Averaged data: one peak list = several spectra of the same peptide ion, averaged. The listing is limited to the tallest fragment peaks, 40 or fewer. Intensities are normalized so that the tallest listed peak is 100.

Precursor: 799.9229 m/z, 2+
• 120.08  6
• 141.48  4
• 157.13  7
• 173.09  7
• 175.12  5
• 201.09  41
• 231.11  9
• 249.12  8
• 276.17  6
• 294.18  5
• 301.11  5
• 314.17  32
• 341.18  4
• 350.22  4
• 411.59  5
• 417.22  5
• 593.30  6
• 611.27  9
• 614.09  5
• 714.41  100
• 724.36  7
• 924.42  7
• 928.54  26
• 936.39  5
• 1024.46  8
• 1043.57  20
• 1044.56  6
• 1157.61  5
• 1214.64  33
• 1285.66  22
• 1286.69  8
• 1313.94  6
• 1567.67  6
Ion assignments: a2+ = 173.09 | y1+ = 175.12 | b2+ = 201.09 | y2+ = 276.17 | b3+ = 314.17 | y6+ = 714.41 | y8+ = 928.54 | y9+ = 1043.57 | y10+ = 1157.61 | y11+ = 1214.64 | y12+ = 1285.66
Potential peptides:
  AELAGNDTIPVEITR [secure]
Mods: none | Calculated mass: 1597.8312 Da | Protein: Protein HemY (hemY, P0ACB7) | Position in protein: 145-159 | Residues whose order the peaks leave open: A1-E2, T8-I9, P10-I13

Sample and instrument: Organism of origin: Escherichia coli. Fragmentation method: HCD.